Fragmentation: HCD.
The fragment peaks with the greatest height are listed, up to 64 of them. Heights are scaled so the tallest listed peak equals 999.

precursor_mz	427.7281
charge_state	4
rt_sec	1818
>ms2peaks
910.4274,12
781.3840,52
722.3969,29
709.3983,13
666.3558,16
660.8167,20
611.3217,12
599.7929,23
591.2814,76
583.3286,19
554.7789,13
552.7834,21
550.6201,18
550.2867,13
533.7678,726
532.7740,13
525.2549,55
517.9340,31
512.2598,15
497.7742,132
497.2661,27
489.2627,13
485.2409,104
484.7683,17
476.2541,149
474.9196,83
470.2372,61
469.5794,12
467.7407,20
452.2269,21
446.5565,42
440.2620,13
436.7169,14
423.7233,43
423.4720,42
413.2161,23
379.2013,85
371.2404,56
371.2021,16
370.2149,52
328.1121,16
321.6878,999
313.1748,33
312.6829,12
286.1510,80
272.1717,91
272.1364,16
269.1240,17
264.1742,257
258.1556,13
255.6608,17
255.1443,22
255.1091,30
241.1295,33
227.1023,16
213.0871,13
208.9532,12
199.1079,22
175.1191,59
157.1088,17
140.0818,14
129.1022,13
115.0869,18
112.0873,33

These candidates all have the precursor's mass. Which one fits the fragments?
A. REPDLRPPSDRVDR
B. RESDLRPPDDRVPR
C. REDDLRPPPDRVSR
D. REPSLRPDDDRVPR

The answer is D.

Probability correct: 99%
Peak identities: 112.09 (R-NH3 immonium) | 157.11 (y(1)-H2O+) | 175.12 (y(1)+) | 199.11 (int EP-CO) | 213.09 (int PD) | 227.10 (int EP) | 255.14 (y(2)-NH3+) | 255.66 (y(4)-NH3++) | 258.16 (a(2)+) | 264.17 (y(4)++) | 269.12 (b(2)-NH3+) | 272.14 (int DR) | 272.17 (y(2)+) | 286.15 (b(2)+) | 312.68 (y(5)-H2O++) | 313.17 (y(5)-NH3++) | 321.69 (y(5)++) | 328.11 (int PDD) | 370.21 (b(6)++) | 371.20 (int DRV) | 371.24 (y(3)+) | 379.20 (y(6)++) | 423.47 (parent-NH3++++) | 423.72 (parent-NH3++++ isotope) | 436.72 (y(7)++) | 446.56 (b(11)+++) | 452.23 (b(4)-H2O+) | 467.74 (b(8)-NH3++) | 470.24 (b(4)+) | 474.92 (y(12)+++) | 476.25 (b(8)++) | 485.24 (y(8)++) | 517.93 (y(13)+++) | 525.25 (b(9)-NH3++) | 533.77 (b(9)++) | 554.78 (y(9)-NH3++) | 591.28 (b(10)++) | 611.32 (y(10)-NH3++) | 660.82 (b(11)-NH3++) | 666.36 (int PSLRPD) | 722.40 (b(6)-NH3+)